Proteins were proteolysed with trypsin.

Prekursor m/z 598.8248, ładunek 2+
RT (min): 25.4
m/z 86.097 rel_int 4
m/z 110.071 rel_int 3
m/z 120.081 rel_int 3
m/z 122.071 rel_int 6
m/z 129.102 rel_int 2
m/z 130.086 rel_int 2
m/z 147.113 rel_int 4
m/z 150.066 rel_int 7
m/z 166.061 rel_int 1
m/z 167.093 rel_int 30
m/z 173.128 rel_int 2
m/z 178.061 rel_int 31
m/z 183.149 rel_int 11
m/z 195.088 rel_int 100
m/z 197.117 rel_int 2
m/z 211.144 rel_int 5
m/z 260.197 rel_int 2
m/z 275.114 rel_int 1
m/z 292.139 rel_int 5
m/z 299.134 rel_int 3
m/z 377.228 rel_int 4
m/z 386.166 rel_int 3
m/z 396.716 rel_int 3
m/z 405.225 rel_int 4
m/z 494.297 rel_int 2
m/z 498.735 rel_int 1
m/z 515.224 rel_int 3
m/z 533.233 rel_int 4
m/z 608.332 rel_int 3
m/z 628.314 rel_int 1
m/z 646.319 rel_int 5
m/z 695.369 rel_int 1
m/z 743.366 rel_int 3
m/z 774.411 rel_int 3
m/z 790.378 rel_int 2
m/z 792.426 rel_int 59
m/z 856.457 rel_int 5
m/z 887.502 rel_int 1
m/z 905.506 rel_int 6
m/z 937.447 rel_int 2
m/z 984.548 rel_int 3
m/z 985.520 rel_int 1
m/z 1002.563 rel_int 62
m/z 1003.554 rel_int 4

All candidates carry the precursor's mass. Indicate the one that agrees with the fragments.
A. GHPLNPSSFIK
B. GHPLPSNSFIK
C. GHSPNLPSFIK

GHPLPSNSFIK, listed as B.

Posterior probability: 99%
Peak annotations:
imm L/I 86.097
imm H 110.071
imm F 120.081
y1-H2O 129.102
y1-NH3 130.086
y1 147.113
a2 167.093
int PL-CO 183.149
b2 195.088
int PL 211.144
y2 260.197
b3 292.139
int PSN 299.134
a4 377.228
int PSNS 386.166
y7++ 396.716
b4 405.225
y4 494.297
int PSNSF 533.233
y5 608.332
int PSNSFI 646.319
y6 695.369
y7-H2O 774.411
b8 790.378
y7 792.426
y8-H2O 887.502
y8 905.506
b9 937.447
y9-H2O 984.548
y9-NH3 985.520
y9 1002.563